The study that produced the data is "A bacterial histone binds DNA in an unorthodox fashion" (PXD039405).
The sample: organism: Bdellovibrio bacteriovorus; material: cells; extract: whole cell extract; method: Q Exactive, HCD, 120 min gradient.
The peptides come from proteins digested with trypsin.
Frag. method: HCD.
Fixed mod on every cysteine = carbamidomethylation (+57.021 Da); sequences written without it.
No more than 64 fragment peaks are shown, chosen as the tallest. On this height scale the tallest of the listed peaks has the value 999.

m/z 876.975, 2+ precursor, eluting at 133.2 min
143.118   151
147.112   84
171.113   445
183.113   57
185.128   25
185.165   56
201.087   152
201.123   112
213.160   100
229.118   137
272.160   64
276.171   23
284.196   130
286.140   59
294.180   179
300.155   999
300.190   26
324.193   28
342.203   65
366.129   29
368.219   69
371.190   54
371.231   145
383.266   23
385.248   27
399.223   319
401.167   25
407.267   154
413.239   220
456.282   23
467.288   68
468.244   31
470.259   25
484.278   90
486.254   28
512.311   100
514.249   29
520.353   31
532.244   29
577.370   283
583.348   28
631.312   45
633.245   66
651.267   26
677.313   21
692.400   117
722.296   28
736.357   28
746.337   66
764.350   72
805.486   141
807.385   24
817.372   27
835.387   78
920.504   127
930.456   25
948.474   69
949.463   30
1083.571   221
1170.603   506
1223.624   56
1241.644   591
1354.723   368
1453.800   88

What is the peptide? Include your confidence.
VAEVLASYDLDGIIFK
Assignment confidence: almost certain, 99%

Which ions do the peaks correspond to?
y1 (147.112), y2 (294.180), y3 (407.267), y4 (520.353), y5 (577.370), y6 (692.400), y7 (805.486), y8 (920.504), y9 (1083.571), y10 (1170.603), y11 (1241.644), y12 (1354.723), y13 (1453.800), b2 (171.113), b3 (300.155), b4 (399.223), b5 (512.311), b6 (583.348), b9 (948.474), y2-H2O (276.171), y11-H2O (1223.624), b9-H2O (930.456), a2 (143.118), a3 (272.160), a4 (371.231), int(LA) (185.128), int(VL-CO) (185.165), int(AE) (201.087), int(EV-CO) (201.123), int(VL) (213.160), int(EV) (229.118), int(VLA) (284.196), int(LDG) (286.140), int(EVL-H2O) (324.193), int(EVL) (342.203), int(SYD) (366.129), int(DLDG) (401.167), int(AEVL) (413.239)